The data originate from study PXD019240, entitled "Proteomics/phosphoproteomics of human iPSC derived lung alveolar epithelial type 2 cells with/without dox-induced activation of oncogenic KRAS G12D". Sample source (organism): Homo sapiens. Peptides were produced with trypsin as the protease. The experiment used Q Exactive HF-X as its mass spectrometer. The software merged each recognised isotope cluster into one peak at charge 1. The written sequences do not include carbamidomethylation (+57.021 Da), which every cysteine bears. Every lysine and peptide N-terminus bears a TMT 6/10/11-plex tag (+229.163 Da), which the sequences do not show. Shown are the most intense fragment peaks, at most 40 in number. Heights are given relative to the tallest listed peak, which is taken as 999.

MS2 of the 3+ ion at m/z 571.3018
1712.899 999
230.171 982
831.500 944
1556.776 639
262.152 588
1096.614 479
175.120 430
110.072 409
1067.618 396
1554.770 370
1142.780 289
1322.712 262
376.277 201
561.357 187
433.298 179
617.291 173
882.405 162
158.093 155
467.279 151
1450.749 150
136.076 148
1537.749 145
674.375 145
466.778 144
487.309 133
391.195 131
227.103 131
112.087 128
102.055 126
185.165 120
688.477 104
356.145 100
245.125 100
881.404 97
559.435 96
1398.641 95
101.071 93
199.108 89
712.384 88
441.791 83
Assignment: KEDTYPEESR (0.99)
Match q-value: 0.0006; From protein: Zinc finger CCCH domain-containing protein 13 (ZC3H13, Q5T200); Protein positions: 518-527; Protein's organism: Homo sapiens; Precursor neutral mass: 1710.884 Da; Residues the ladder does not order: K1-D3, P6-E7
Annotated peaks: y1 = 175.12; y2 = 262.15; y3 = 391.20; y5 = 617.29; y7 = 881.40; b3 = 831.50; b4^2 = 466.78; b8 = 1450.75; y1-17 = 158.09; y2-17 = 245.13; a1 = 559.44; a2 = 688.48; int. PEE = 356.15; imm E = 102.06; imm R-17 = 112.09; imm Y = 136.08; tag ion = 230.17; b4^2+i = 467.28